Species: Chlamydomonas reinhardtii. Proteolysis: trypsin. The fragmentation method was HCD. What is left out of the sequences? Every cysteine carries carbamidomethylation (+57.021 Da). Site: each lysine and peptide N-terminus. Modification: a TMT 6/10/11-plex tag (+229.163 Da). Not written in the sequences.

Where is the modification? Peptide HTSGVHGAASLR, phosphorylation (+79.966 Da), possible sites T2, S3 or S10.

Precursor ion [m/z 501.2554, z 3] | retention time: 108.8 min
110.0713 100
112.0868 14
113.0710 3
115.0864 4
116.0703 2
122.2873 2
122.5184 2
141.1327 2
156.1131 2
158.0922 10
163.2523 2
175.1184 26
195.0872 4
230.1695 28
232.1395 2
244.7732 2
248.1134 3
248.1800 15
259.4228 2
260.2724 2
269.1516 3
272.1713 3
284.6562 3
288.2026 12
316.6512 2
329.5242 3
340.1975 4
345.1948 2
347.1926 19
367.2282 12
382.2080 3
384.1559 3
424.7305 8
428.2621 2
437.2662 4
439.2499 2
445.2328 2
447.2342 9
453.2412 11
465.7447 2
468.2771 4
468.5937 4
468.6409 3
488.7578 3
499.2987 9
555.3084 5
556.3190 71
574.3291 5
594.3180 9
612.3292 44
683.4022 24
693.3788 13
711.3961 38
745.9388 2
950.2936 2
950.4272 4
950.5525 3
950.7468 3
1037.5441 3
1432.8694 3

Evidence: b6²⁺ at 424.7305, b7²⁺ at 453.2412 and b4 at 612.3292. Fits S10. Does not fit S3. S10 fits b6²⁺ at 424.7305, b7²⁺ at 453.2412 and b4 at 612.3292; the alternative, T2, fails to. The peptide is HTSGVHGAAS[+79.9663]LR, with the modification on S10.

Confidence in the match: confident
Annotation: 110.0713 = immonium H, 112.0868 = immonium R-NH3, 158.0922 = y1-NH3, 175.1184 = y1, 195.0872 = int HG, 230.1695 = tag ion, 269.1516 = b3-H2O²⁺, 288.2026 = y2, 347.1926 = b5-H2O²⁺, 367.2282 = b1, 424.7305 = b6²⁺, 428.2621 = y4-H3PO4, 453.2412 = b7²⁺, 468.2771 = b2, 468.5937 = precursor-H3PO4³⁺, 488.7578 = b8²⁺, 499.2987 = y5-H3PO4, 555.3084 = b3, 556.3190 = y6-H3PO4, 594.3180 = b4-H2O, 612.3292 = b4, 683.4022 = a5, 693.3788 = b5-H2O, 711.3961 = b5, 1037.5441 = y11-H3PO4